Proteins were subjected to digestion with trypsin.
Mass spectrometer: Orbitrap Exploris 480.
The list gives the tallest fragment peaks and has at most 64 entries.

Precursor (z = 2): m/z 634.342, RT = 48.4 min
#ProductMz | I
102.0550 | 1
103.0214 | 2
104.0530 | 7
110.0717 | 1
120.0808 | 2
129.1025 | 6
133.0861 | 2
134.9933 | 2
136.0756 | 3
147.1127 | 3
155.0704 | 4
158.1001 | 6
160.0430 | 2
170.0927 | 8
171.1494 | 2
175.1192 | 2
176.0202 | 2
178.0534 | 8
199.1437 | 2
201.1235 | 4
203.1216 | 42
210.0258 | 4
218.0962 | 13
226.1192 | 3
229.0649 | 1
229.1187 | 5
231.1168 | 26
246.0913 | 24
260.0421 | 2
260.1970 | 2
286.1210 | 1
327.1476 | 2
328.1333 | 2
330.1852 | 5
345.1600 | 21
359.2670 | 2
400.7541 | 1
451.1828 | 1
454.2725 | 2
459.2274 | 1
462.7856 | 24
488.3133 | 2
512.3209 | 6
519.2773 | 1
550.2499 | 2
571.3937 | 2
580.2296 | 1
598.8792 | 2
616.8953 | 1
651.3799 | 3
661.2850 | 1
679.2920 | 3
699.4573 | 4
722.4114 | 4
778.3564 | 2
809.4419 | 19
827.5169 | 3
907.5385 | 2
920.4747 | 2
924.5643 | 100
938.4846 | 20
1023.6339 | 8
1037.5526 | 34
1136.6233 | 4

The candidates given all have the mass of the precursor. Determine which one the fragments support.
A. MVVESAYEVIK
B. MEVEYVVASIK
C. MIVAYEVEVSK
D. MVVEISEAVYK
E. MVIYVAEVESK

A, which is MVVESAYEVIK.

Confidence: highly likely
Ion assignments: 102.0550 -> imm(E), 104.0530 -> imm(M), 129.1025 -> y1-H2O, 136.0756 -> imm(Y), 147.1127 -> y1, 203.1216 -> a2, 231.1168 -> b2, 260.1970 -> y2, 330.1852 -> b3, 359.2670 -> y3, 451.1828 -> internal ESAY, 459.2274 -> b4, 488.3133 -> y4, 519.2773 -> y9²⁺, 722.4114 -> y6, 809.4419 -> y7, 920.4747 -> y8-H2O, 938.4846 -> y8, 1037.5526 -> y9, 1136.6233 -> y10
Probable second peptide in the scan: NMVPQQALVIR (2+), giving 175.1192 -> y1, 246.0913 -> b2, 345.1600 -> b3, 571.3937 -> y5, 699.4573 -> y6, 827.5169 -> y7, 924.5643 -> y8, 1023.6339 -> y9